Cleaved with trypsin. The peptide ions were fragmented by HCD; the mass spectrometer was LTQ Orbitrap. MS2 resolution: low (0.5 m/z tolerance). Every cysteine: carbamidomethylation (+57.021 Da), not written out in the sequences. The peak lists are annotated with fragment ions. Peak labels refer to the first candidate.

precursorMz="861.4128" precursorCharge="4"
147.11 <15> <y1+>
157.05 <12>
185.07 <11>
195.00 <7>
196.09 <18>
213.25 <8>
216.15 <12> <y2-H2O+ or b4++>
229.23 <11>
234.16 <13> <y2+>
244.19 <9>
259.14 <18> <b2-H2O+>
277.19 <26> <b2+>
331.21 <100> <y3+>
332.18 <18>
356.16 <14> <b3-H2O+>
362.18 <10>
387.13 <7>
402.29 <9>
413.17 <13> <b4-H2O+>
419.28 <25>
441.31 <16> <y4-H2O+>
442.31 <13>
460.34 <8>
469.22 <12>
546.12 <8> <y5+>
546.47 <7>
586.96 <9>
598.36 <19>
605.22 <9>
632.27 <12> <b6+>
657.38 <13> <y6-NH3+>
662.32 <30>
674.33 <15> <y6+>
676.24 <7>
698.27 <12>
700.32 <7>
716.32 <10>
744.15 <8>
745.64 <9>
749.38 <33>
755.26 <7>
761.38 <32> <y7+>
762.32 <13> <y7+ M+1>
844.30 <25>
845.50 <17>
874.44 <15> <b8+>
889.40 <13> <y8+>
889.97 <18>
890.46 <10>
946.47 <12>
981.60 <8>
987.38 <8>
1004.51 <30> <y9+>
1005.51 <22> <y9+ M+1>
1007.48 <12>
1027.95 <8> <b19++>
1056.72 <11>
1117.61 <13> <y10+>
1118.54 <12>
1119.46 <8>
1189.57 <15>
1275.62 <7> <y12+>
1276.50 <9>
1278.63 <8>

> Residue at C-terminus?
Lysine, written K.

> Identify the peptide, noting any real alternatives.
EM(+15.99)PGSNIESSPEVEERPAVLSALDQSQSQPSK
How sure: near certain, 98%

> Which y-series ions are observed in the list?
y1, y2, y3, y5, y6, y7, y8, y9, y10 and y12.

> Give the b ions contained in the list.
b2, b6, b8 and b19.